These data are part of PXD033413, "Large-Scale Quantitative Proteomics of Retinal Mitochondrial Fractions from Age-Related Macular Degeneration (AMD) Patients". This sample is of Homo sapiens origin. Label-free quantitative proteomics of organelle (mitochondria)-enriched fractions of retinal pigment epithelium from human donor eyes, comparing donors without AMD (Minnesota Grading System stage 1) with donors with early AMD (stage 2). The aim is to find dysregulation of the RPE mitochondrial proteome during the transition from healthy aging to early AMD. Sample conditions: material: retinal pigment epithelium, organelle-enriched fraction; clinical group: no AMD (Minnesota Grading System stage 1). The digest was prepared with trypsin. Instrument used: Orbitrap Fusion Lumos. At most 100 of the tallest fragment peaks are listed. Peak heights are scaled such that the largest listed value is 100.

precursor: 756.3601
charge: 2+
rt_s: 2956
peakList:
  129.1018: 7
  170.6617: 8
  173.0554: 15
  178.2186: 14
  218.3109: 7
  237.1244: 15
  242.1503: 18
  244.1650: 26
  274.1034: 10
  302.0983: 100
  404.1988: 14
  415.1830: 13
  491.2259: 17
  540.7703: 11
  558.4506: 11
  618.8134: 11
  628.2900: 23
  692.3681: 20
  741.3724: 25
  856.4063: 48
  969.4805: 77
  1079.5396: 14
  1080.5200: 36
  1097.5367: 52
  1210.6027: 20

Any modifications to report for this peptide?
Yes, the peptide carries carbamidomethylation on C11.

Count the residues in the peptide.
The peptide is 13 residues long.

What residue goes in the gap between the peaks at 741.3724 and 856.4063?
They sit 115.0339 apart, and that matches aspartate (D) (residue mass 115.0269).

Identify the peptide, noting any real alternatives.
1) DGEIQLDLHSC(cam)PK (secure)

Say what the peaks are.
129.10 y_1-H2O, 173.06 b_2, 242.15 internal IQ, 244.17 y_2, 274.10 a_3, 302.10 b_3, 404.20 y_3, 415.18 b_4, 491.23 y_4, 540.77 y_9-NH3^2+, 628.29 y_5, 741.37 y_6, 856.41 y_7, 969.48 y_8, 1079.54 y_9-H2O, 1080.52 y_9-NH3, 1097.54 y_9

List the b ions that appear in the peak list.
b2, b3 and b4.

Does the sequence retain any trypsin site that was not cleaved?
The peptide contains none.

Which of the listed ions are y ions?
y2, y3, y4, y5, y6, y7, y8 and y9.